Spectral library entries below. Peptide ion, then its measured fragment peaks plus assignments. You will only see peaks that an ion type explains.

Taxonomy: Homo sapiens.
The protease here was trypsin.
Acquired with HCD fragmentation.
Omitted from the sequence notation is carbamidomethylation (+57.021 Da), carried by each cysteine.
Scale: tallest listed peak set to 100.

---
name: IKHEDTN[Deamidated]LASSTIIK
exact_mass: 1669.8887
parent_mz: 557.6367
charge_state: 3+
peaks:
  - [110.071, 16.9, "immonium H"]
  - [129.102, 40.2, "y1-H2O"]
  - [130.086, 18.5, "y1-NH3"]
  - [147.113, 35.6, "y1"]
  - [260.197, 39.1, "y2"]
  - [373.281, 13.3, "y3"]
  - [382.135, 14.8, "int. HED"]
  - [389.202, 22.1, "int. SSTI"]
  - [411.192, 26.3, "b7-H2O²⁺"]
  - [420.198, 78.9, "b7²⁺"]
  - [474.328, 11.3, "y4"]
  - [476.740, 11.4, "b8²⁺"]
  - [561.360, 28.8, "y5"]
  - [623.314, 17.5, "b5"]
  - [648.391, 82.2, "y6"]
  - [719.429, 100.0, "y7"]
  - [724.362, 11.2, "b6"]
  - [821.377, 13.9, "b7-H2O"]
  - [832.518, 16.0, "y8"]
  - [839.389, 39.3, "b7"]
P(correct): 99%

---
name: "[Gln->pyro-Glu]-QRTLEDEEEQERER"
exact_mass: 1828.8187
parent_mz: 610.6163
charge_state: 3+
peaks:
  - [102.056, 48.8, "immonium E"]
  - [112.088, 22.1, "immonium R-NH3"]
  - [175.120, 100.0, "y1"]
  - [230.636, 31.3, "y3²⁺"]
  - [258.109, 13.0, "int. EQ"]
  - [268.142, 39.0, "b2"]
  - [352.163, 13.8, "b3-NH3"]
  - [359.189, 22.6, "y5²⁺"]
  - [423.708, 30.6, "y6²⁺"]
  - [488.231, 40.7, "y7²⁺"]
  - [543.747, 23.1, "y8-H2O²⁺"]
  - [552.751, 77.8, "y8²⁺"]
  - [572.284, 23.8, "y4-NH3"]
  - [604.612, 23.4, "precursor-H2O³⁺"]
  - [604.943, 33.4, "precursor-NH3³⁺"]
  - [665.782, 13.9, "y10-H2O²⁺"]
  - [674.786, 37.0, "y10²⁺"]
  - [700.341, 17.9, "y5-NH3"]
  - [726.343, 94.9, "b6"]
  - [731.327, 18.6, "y11²⁺"]
  - [781.852, 45.3, "y12²⁺"]
  - [829.378, 22.9, "y6-NH3"]
  - [855.384, 39.9, "b7"]
  - [984.429, 26.5, "b8"]
  - [1113.462, 14.1, "b9"]
P(correct): 99%